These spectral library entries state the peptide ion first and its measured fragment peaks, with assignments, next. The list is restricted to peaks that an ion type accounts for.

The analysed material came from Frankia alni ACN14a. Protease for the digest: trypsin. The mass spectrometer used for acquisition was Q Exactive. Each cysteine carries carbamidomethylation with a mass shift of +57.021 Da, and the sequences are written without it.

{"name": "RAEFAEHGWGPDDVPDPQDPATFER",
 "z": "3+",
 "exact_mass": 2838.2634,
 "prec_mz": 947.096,
 "peak_mz": [213.0864, 226.1190, 328.1127, 341.1443, 385.1342, 421.2015, 449.7117, 530.7571, 542.7526, 553.2219, 571.2655, 575.2933, 636.7963, 677.3017, 704.3370, 720.3683, 725.8113, 726.3142, 734.8157, 784.3503, 813.3982, 835.3973, 841.3952, 890.3897, 898.4191, 1056.5017, 1060.5051, 1084.4987, 1141.5186, 1175.5292, 1272.5879, 1371.6460, 1468.6270, 1486.6805, 1567.6943, 1755.7803],
 "rel_int": [47, 51, 65, 88, 91, 64, 187, 251, 101, 81, 179, 37, 76, 158, 186, 819, 56, 61, 971, 355, 37, 99, 270, 159, 123, 61, 999, 162, 106, 73, 719, 88, 213, 45, 143, 69],
 "label": ["int(PD)", "y3++", "int(PDD)", "int(DPQ)", "int(GPDD)", "b7++", "b8++", "y9++", "b9++", "int(PDPQD)", "b10++", "b5", "y11++", "b12++", "b6", "y6", "b13-H2O++", "b13-H2O++ isotope", "b13++", "b14++", "a7", "y7", "b7", "b16++", "b8", "a9", "y9", "b9", "b10", "y10", "y11", "y12", "b13", "y13", "b14", "y16"]}
Certainty: 99%

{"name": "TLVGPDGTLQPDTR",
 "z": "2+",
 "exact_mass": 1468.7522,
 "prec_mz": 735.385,
 "peak_mz": [127.0866, 155.0817, 175.1190, 185.1650, 187.1442, 213.0870, 213.1599, 215.1392, 270.1081, 276.1666, 314.2089, 488.2462, 541.2676, 550.2729, 569.7803, 578.7830, 616.3041, 729.3890, 830.4424, 887.4590, 1002.4857, 1099.5388, 1156.5596, 1255.6270],
 "rel_int": [65, 104, 282, 202, 870, 188, 103, 999, 127, 826, 76, 605, 115, 303, 105, 191, 240, 248, 115, 406, 188, 352, 695, 181],
 "label": ["int(GP-CO)", "int(GP)", "y1", "int(LV-CO)", "a2", "int(PD)", "int(LV)", "b2", "int(GPD)", "y2", "b3", "y4", "y10-H2O++", "y10++", "y11-H2O++", "y11++", "y5", "y6", "y7", "y8", "y9", "y10", "y11", "y12"]}
Certainty: 99%

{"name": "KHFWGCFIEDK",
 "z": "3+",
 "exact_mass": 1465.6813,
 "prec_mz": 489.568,
 "peak_mz": [110.0717, 120.0810, 129.1024, 130.0864, 133.0433, 147.1128, 159.0916, 218.0598, 233.1644, 249.1337, 261.1595, 262.1395, 266.1615, 285.1338, 373.1722, 391.1822, 413.2271, 504.2664, 599.3062, 651.3343, 811.3640, 816.3604, 868.3831, 963.4310],
 "rel_int": [286, 999, 420, 246, 211, 342, 465, 113, 192, 96, 88, 578, 127, 87, 511, 372, 149, 424, 91, 404, 114, 131, 188, 119],
 "label": ["imm(H)", "imm(F)", "y1-H2O", "y1-NH3", "imm(C(cam))", "y1", "imm(W)", "int(GC)", "int(FI-CO)", "b2-NH3", "int(FI)", "y2", "b2", "int(HF)", "y3-H2O", "y3", "b3", "y4", "b4", "y5", "y6", "b6", "y7", "b7"]}
Certainty: 99%